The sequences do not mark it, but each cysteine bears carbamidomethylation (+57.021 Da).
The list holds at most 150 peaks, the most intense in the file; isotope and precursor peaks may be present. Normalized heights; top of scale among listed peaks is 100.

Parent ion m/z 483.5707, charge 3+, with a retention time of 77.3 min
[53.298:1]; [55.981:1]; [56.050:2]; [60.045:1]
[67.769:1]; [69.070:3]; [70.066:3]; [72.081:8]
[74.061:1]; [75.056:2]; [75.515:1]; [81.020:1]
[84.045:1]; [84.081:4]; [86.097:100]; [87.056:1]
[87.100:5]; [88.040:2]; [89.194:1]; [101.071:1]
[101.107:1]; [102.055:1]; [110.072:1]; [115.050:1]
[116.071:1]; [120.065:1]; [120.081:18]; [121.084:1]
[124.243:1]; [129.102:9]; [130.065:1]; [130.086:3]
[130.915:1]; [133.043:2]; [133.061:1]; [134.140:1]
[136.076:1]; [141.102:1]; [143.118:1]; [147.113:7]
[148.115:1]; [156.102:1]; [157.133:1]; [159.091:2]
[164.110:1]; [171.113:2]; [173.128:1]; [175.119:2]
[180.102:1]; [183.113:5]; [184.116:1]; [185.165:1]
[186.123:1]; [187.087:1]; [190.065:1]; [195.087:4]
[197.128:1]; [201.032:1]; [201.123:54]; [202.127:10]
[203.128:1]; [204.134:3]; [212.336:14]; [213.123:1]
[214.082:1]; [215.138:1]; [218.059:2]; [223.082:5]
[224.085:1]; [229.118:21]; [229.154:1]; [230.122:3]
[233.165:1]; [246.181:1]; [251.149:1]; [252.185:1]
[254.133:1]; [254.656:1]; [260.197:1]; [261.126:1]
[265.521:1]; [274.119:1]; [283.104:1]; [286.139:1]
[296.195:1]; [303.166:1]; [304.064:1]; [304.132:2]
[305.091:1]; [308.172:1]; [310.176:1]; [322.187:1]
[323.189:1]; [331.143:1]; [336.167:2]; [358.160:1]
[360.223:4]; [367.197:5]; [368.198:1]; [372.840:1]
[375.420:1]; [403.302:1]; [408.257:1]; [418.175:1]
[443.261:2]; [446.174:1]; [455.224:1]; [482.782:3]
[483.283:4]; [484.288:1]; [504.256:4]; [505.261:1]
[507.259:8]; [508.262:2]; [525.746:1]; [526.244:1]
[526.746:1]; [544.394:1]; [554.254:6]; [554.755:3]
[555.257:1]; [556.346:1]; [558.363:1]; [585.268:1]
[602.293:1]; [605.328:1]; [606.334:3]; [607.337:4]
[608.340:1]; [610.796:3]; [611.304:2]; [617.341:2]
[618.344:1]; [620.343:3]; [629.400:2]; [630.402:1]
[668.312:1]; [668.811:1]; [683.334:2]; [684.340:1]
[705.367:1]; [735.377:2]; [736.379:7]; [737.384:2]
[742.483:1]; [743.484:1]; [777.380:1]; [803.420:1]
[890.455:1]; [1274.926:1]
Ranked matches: {"IDIGCSWIHGYK": "firm"}
Modifications: only the fixed ones
Precursor error: -1.1 ppm
Intensity explained: 62%
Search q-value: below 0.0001
Source protein: Amino oxidase (CNAG_01627, J9VTQ9)
Location: 61-72
Protein's organism: Cryptococcus neoformans
Precursor neutral mass: 1447.690 Da
Peak assignments: Imm-L/I at 86.097, a2 at 201.123, b2 at 229.118, a2 iso1 at 202.127, y1-H2O at 129.102, y1 at 147.113, y9^2 at 554.254, y3 at 367.197, Imm-L/I iso1 at 87.100, internal HG at 195.087, y4 at 504.256, Imm-K-NH3 at 84.081, b2 iso1 at 230.122, y10^2 at 610.796, y9^2 iso1 at 554.755, y1-NH3 at 130.086, y5 at 617.341, Imm-C(cam) at 133.043, Imm-D at 88.040, internal GC at 218.059, internal IG at 171.113, Imm-W at 159.091, y8^2 at 525.746, y4 iso1 at 505.261, y11^2 at 668.312, y1^2 at 74.061, Imm-H at 110.072, a2 iso2 at 203.128, internal IG-CO at 143.118, internal IGC at 331.143, Imm-S at 60.045, y6 at 803.420, y2 at 310.176, internal GC-CO at 190.065, y11^2 iso1 at 668.811, y5 iso1 at 618.344, y8^2 iso2 at 526.746, internal GCS at 305.091, y7 at 890.455, internal IHG at 308.172, internal IGCS at 418.175, y9^2 iso2 at 555.257, Imm-Y at 136.076, Imm-K at 101.107, internal IH at 251.149, y8^2 iso1 at 526.244, internal DIG at 286.139, internal SW at 274.119, y3 iso1 at 368.198, y1 iso1 at 148.115

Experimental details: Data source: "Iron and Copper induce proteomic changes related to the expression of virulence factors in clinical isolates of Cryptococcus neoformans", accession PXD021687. Source organism: Cryptococcus neoformans VNI. Recorded for this sample: strain: clinical isolate 2807 (VNI); material: cytoplasmic protein extract of yeast cells; medium: minimal medium. Digest: trypsin. Instrument = Q Exactive HF.